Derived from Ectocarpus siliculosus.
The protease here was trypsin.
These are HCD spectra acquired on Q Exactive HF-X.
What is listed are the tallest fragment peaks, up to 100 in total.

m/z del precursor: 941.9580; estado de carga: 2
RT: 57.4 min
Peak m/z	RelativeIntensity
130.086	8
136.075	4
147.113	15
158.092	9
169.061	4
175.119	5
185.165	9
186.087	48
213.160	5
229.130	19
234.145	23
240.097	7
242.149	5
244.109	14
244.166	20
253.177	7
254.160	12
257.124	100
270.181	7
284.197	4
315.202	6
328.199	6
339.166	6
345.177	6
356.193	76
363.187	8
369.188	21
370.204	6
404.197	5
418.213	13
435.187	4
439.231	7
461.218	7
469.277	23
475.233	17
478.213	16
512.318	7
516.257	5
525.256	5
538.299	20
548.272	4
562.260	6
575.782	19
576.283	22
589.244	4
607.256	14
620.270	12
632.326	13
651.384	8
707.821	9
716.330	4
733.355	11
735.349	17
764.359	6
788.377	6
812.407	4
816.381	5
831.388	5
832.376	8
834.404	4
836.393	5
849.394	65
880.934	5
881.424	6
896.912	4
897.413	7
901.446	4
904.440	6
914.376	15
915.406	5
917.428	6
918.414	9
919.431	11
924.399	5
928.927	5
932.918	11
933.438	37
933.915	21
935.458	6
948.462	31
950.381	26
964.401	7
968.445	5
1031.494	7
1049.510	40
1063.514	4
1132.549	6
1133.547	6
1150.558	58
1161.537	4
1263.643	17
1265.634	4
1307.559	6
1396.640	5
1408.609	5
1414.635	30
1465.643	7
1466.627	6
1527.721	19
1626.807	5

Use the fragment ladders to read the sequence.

In neutral form, the 2+ precursor at m/z 941.9580 has a mass of 1881.901 Da.

Starting from water plus a proton (19.018), the y series reads from the C-terminus:
y1 147.113: +128.095 = K
y2 234.145: +87.032 = S
y3 363.187: +129.042 = E
y4 478.213: +115.026 = D
y5 607.256: +129.043 = E
y6 735.349: +128.093 = K
y7 849.394: +114.045 = N
y8 948.462: +99.068 = V
y9 1049.510: +101.048 = T
y10 1150.558: +101.048 = T
y11 1263.643: +113.085 = L/I
y12 1414.635: +150.992 = C(+47.98)
y13 1527.721: +113.086 = L/I
Spacing between the final y ion and MH+: 355.19 = residues left unassigned

Series: b; read from: N-terminus; start: a proton (1.007):
b2 186.087: +185.080 = a gap, perhaps A + N, or G + Q
b3 257.124: +71.037 = A
b4 356.193: +99.069 = V
b5 469.277: +113.084 = L/I
b6 620.270: +150.993 = C(+47.98)
b7 733.355: +113.085 = L/I
b8 834.404: +101.049 = T
b9 935.458: +101.054 = T

Partial sequence: {185.080}AVLC(triox)LTTVNKEDESK. Each L may be isoleucine.

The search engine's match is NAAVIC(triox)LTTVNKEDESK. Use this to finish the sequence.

- NA: calculated 185.080, observed 185.080
Peptide mass: 1881.899 Da (calculated).

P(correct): 0.90
Ions assigned: y1-NH3 (130.086) | y1 (147.113) | a2 (158.092) | b2-NH3 (169.061) | int. VI-CO (185.165) | b2 (186.087) | int. VI (213.160) | a3 (229.130) | y2 (234.145) | b3-NH3 (240.097) | int. AAV (242.149) | b3 (257.124) | int. AVI (284.197) | a4 (328.199) | b4-NH3 (339.166) | y3-H2O (345.177) | b4 (356.193) | y3 (363.187) | int. AVIC(triox) (435.187) | b5 (469.277) | y4 (478.213) | y9-H2O²⁺ (516.257) | y9²⁺ (525.256) | y10²⁺ (575.782) | y10²⁺ 13C (576.283) | y5-H2O (589.244) | y5 (607.256) | b6 (620.270) | y11²⁺ (632.326) | y12²⁺ (707.821) | b7-NH3 (716.330) | b7 (733.355) | y6 (735.349) | y13²⁺ (764.359) | y7-H2O (831.388) | b8 (834.404) | y7 (849.394) | parent-NH3²⁺ (933.438) | b9 (935.458) | y8 (948.462) | y9-H2O (1031.494) | y9 (1049.510) | y10-H2O (1132.549) | y10-H2O 13C (1133.547) | y10 (1150.558) | y11 (1263.643) | y12 (1414.635) | y13 (1527.721)